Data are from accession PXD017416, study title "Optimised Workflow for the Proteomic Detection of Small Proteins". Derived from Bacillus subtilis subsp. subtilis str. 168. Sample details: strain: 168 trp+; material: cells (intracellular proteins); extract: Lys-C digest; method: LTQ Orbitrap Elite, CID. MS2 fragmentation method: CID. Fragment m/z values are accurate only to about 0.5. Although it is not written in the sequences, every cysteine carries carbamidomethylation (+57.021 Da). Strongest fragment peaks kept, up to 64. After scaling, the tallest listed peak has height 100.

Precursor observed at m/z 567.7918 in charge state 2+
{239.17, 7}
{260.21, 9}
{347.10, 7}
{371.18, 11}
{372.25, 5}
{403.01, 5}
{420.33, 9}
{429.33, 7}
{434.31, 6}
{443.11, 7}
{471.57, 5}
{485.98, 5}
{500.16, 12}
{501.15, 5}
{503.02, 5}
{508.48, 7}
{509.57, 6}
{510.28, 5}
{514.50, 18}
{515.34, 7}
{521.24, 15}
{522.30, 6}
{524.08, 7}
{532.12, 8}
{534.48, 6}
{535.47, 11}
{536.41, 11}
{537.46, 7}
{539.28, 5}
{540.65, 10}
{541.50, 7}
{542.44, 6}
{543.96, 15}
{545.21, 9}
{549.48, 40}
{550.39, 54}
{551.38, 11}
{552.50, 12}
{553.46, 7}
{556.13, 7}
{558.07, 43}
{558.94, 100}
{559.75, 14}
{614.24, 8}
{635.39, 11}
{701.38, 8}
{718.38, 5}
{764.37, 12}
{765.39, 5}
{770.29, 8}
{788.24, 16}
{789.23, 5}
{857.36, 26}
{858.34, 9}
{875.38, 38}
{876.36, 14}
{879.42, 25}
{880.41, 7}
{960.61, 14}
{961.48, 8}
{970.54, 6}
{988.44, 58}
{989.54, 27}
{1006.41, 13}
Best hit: VRDENSSSLK (prob. 99%)
Modified residues: none; Theoretical neutral mass: 1133.5677 Da; Precursor mass error: +1.2 ppm; Share of listed intensity explained: 51%; Bonds covered: 8 of 9
Assigned peaks: 260.21 y2 +LK, 347.10 y3 +S, 434.31 y4 +S, 521.24 y5 +S, 635.39 y6 +N, 764.37 y7 +E, 879.42 y8 +D, 371.18 b3 +VRD, 500.16 b4 +E, 614.24 b5 +N, 701.38 b6 +S, 788.24 b7 +S, 875.38 b8 +S, 988.44 b9 +L, 239.17 b2-17, 770.29 b7-18, 857.36 b8-18, 970.54 b9-18, 558.94 precursor-18^2, 501.15 b4+i, 522.30 y5+i, 765.39 y7+i, 789.23 b7+i, 876.36 b8+i, 880.41 y8+i, 989.54 b9+i